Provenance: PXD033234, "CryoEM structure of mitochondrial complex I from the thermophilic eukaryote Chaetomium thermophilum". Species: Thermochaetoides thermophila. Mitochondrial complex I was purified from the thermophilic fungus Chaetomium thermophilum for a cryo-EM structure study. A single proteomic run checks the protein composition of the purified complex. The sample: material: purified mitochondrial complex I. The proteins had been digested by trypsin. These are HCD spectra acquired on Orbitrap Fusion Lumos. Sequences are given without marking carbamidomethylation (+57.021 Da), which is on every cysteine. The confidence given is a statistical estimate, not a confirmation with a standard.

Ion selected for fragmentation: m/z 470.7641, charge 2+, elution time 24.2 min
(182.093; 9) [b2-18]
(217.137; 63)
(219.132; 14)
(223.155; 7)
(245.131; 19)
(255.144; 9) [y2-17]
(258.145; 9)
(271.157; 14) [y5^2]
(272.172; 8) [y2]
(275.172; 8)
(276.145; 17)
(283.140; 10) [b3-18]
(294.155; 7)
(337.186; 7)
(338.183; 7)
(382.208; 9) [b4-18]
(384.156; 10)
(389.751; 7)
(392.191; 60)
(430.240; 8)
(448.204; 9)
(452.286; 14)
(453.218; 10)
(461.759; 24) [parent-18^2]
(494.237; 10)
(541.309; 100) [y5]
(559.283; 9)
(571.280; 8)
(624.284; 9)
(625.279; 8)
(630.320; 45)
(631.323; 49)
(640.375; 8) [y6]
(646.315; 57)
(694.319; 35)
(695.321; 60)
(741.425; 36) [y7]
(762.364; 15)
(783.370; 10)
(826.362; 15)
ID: QATVPATPR
Conf.: almost certain
Lower-ranked matches: n/a
Monoisotopic mass: 939.5138 Da; Share of listed intensity explained: 27%; Cleavages seen: 4 of 8; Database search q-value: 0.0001; Protein: Ctp-dependent diacylglycerol kinase-like protein (CTHT_0006610, G0RYG5); Taxon: Chaetomium thermophilum; Precursor neutral mass: 939.514 Da; Order taken from the database: Q1-A2, P5-T7, P8-R9